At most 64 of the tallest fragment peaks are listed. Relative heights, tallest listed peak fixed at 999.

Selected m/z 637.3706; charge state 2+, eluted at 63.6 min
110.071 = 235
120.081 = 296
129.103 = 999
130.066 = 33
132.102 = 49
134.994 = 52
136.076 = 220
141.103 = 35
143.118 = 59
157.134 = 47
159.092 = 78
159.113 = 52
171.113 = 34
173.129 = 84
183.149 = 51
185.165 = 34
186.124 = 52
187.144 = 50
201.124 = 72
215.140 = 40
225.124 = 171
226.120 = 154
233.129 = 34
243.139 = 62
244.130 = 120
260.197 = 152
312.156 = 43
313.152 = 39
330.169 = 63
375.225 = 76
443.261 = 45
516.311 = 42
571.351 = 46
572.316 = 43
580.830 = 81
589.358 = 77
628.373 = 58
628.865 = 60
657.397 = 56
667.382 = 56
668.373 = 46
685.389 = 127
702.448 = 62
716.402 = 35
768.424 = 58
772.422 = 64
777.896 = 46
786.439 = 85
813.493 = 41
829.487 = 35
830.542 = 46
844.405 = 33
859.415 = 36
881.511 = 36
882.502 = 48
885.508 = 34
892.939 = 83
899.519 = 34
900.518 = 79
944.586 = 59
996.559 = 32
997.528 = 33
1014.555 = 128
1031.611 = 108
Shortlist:
1. [+42.0106]-SLSNKLTLDKL - 0.99
Modifications: acetylation on the N-terminus
Chemical formula: C56H100N14O19
Calculated monoisotopic mass: 1272.7289 Da
Intensity explained: 36%
Cleavages seen: 9 of 10
From protein: Phosphoglycerate kinase 1 (PGK1, P00558)
Precursor neutral mass: 1272.727 Da
Order not fixed by the main ion series: S1-L2
Explained peaks:
110.071 = 235 none
120.081 = 296 none
129.103 = 999 none
130.066 = 33 none
132.102 = 49 y1
134.994 = 52 none
136.076 = 220 none
141.103 = 35 none
143.118 = 59 none
157.134 = 47 none
159.092 = 78 none
159.113 = 52 none
171.113 = 34 none
173.129 = 84 none
183.149 = 51 none
185.165 = 34 none
186.124 = 52 none
187.144 = 50 none
201.124 = 72 none
215.140 = 40 a2
225.124 = 171 b2-H2O
226.120 = 154 none
233.129 = 34 none
243.139 = 62 b2
244.130 = 120 none
260.197 = 152 y2
312.156 = 43 b3-H2O
313.152 = 39 none
330.169 = 63 b3
375.225 = 76 y3
443.261 = 45 internal LSNK
516.311 = 42 y9 2+
571.351 = 46 y5-H2O
572.316 = 43 none
580.830 = 81 none
589.358 = 77 y5
628.373 = 58 p-H2O 2+
628.865 = 60 p-NH3 2+
657.397 = 56 a6
667.382 = 56 b6-H2O
668.373 = 46 b6-NH3
685.389 = 127 b6
702.448 = 62 y6
716.402 = 35 none
768.424 = 58 b7-H2O
772.422 = 64 none
777.896 = 46 none
786.439 = 85 b7
813.493 = 41 none
829.487 = 35 none
830.542 = 46 y7
844.405 = 33 none
859.415 = 36 none
881.511 = 36 b8-H2O
882.502 = 48 b8-NH3
885.508 = 34 none
892.939 = 83 none
899.519 = 34 b8
900.518 = 79 none
944.586 = 59 y8
996.559 = 32 none
997.528 = 33 b9-NH3
1014.555 = 128 b9
1031.611 = 108 y9

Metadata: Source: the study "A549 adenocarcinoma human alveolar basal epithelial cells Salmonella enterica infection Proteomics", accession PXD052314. The study covers Escherichia coli and Homo sapiens. The sample: strain: A549; material: cells. There was no protease digestion in this experiment. How were the spectra acquired? On Orbitrap Exploris 480, using HCD.